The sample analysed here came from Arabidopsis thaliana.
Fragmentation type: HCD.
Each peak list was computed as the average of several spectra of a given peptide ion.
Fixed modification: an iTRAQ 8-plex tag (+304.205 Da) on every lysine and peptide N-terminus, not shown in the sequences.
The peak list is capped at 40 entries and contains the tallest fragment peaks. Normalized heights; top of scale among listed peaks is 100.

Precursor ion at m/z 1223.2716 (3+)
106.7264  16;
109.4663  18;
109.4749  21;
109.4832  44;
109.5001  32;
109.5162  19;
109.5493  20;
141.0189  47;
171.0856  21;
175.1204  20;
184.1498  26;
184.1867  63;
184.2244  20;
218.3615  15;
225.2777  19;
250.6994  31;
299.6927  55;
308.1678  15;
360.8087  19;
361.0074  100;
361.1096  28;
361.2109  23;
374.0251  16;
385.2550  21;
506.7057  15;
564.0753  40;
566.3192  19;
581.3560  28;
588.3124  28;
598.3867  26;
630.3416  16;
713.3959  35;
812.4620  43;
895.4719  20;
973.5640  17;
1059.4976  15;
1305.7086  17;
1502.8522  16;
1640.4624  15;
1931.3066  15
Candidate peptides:
* GFGFVTMSSVSEVEAAAQQFN[Deamidated]GYELDGRPLR (confidence 0.50)
Fragment ions: 175.12 [y1], 299.69 [y5²⁺], 385.26 [y3], 566.32 [b3], 581.36 [y5-NH3], 588.31 [y10²⁺], 598.39 [y5], 713.40 [b4], 812.46 [b5], 1059.50 [y19-NH3²⁺]